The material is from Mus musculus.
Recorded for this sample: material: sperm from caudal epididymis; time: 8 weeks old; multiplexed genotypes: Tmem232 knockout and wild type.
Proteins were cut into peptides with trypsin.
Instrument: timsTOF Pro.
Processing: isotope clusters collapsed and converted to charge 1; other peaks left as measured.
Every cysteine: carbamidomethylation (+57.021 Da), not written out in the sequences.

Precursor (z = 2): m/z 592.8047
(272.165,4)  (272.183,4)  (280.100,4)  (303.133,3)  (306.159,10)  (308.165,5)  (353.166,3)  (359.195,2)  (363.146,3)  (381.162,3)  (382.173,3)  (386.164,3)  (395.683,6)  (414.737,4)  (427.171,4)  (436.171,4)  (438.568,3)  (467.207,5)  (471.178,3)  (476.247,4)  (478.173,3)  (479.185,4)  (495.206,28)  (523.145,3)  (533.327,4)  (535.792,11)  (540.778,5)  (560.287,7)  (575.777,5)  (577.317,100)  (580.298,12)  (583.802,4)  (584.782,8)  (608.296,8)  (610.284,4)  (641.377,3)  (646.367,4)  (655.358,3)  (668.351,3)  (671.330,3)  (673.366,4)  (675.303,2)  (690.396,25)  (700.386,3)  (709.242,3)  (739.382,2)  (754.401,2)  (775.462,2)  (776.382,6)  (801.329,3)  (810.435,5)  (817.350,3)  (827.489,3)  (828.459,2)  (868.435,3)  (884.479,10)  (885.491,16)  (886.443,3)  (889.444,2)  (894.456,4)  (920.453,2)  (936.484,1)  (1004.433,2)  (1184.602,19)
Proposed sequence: NWGHIPAHPR
Reliability: confident
Elemental formula: C54H77N19O12 | Calculated mass: 1183.5999 Da | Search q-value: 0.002 | Neutral mass: 1183.595 Da | Peptide ends: one end was not made by the enzyme
What each peak is: y2 at 272.165; int(WGH) at 381.162; b4-NH3 at 478.173; b4 at 495.206; y9 2+ at 535.792; y5-NH3 at 560.287; y5 at 577.317; a5 at 580.298; prec-H2O 2+ at 583.802; b5 at 608.296; y6-NH3 at 673.366; y6 at 690.396; b7 at 776.382; y7-NH3 at 810.435; y8 at 884.479; prec at 1184.602